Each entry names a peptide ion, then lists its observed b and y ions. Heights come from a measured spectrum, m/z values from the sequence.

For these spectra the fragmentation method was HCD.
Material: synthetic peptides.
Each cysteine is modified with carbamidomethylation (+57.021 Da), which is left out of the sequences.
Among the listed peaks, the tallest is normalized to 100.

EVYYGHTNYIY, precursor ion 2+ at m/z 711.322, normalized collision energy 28
> 182.081   58 (y1)
> 229.118   17 (b2)
> 295.165   16 (y2)
> 392.182   6 (b3)
> 482.712   4 (b8++)
> 555.245   10 (b4)
> 564.243   8 (b9++)
> 850.373   6 (b7)
> 867.400   5 (y7)
> 964.416   30 (b8)
> 1030.463   5 (y8)
> 1127.479   100 (b9)
> 1193.526   11 (y9)
> 1240.563   18 (b10)

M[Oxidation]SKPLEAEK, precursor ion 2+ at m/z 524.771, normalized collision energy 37
> 147.113   34 (y1)
> 235.075   15 (b2)
> 276.155   10 (y2)
> 343.690   12 (y6++)
> 347.193   19 (y3)
> 363.170   4 (b3)
> 387.197   4 (b7++)
> 407.737   7 (y7++)
> 451.253   7 (y8++)
> 460.222   6 (b4)
> 476.235   15 (y4)
> 589.319   10 (y5)
> 686.372   100 (y6)
> 702.349   5 (b6)
> 773.386   5 (b7)
> 814.467   9 (y7)
> 901.499   8 (y8)

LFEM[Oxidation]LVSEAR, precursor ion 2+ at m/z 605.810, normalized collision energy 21
> 175.119   9 (y1)
> 246.156   21 (y2)
> 261.160   59 (b2)
> 375.199   17 (y3)
> 390.202   22 (b3)
> 462.231   96 (y4)
> 475.734   80 (y8++)
> 537.238   23 (b4)
> 549.268   48 (y9++)
> 561.299   59 (y5)
> 650.322   30 (b5)
> 674.383   36 (y6)
> 749.390   45 (b6)
> 821.419   45 (y7)
> 836.422   5 (b7)
> 950.461   100 (y8)
> 965.465   8 (b8)
> 1036.502   5 (b9)
> 1097.530   9 (y9)